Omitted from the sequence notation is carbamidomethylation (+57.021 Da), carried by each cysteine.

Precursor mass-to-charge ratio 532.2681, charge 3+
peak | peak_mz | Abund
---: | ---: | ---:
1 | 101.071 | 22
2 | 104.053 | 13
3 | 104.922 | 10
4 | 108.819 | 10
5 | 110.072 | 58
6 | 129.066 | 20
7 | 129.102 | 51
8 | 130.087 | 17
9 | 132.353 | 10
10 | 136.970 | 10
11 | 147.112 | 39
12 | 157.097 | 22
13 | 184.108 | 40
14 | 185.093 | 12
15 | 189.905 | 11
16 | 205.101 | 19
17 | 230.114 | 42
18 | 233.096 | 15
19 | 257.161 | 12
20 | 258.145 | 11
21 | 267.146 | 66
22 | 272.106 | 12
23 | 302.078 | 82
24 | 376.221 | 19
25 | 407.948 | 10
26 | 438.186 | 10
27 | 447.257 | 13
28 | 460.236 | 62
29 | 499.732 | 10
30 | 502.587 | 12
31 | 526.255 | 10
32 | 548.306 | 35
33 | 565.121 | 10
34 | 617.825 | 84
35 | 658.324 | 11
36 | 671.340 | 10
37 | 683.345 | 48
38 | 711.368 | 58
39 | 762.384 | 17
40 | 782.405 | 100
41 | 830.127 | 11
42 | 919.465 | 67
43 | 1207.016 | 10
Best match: AGTMTTIHAYTATQK, 99%
Elemental formula: C68H111N19O23S
Intensity explained: 69%
Cleavages seen: 11 of 14
Order not shown by the fragments: T5-I7, T13-Q14
Fragment matches: y7+ 782.405 | y11++ 617.825 | y8+ 919.465 | y8++ 460.236 | H immonium 110.072 | y6+ 711.368 | y1-H2O+ 129.102 | y12++ 683.345 | b3+ 230.114 | y1+ 147.112 | y5+ 548.306 | a2+ 101.071 | b2+ 129.066 | y3+ 376.221 | internal-TM-CO 205.101 | y14++ 762.384 | y1-NH3+ 130.087 | internal-TM 233.096 | M immonium 104.053 | y4+ 447.257 | y2-H2O+ 257.161 | y2-NH3+ 258.145 | b7-H2O+ 658.324

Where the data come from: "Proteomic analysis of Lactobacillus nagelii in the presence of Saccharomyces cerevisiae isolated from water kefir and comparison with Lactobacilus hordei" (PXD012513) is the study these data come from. Conditions of this sample: organism: Liquorilactobacillus hordei; strain: TMW 1.1822; material: whole culture cells; treatment: none (single culture); time: 10 hour; medium: water kefir medium. The proteins were cleaved with trypsin. Instrument: Q Exactive HF, HCD.